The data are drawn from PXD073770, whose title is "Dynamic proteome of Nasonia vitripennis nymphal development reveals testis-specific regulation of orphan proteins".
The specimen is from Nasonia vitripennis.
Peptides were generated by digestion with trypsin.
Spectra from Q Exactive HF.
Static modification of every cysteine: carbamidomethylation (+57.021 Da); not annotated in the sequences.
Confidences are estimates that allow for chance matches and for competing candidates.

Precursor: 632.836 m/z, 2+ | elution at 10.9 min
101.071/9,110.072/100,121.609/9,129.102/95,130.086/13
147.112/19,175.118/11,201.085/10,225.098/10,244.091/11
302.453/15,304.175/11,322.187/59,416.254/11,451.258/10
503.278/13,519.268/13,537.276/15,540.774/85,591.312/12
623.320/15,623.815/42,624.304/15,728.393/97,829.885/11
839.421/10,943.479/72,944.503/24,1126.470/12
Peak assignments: immonium Q 101.07, immonium H 110.07, y1-H2O 129.10, y1-NH3 130.09, y1 147.11, int HS 225.10, b3-H2O 304.18, b3 322.19, y4 416.25, y5 503.28, b5-H2O 519.27, b5 537.28, y10²⁺ 540.77, y7 728.39, y8-NH3 839.42, y9 943.48
What it could be:
1) AIHSQPQSPTAK (prob. 0.99)
PTMs: none
Molecular formula: C54H89N17O18
Explained intensity: 76%
Cleavages seen: 6 of 11
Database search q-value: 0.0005
Measured neutral mass: 1263.657 Da
Order not fixed by the main ion series: A1-I2, S4-Q5, P6-Q7, P9-A11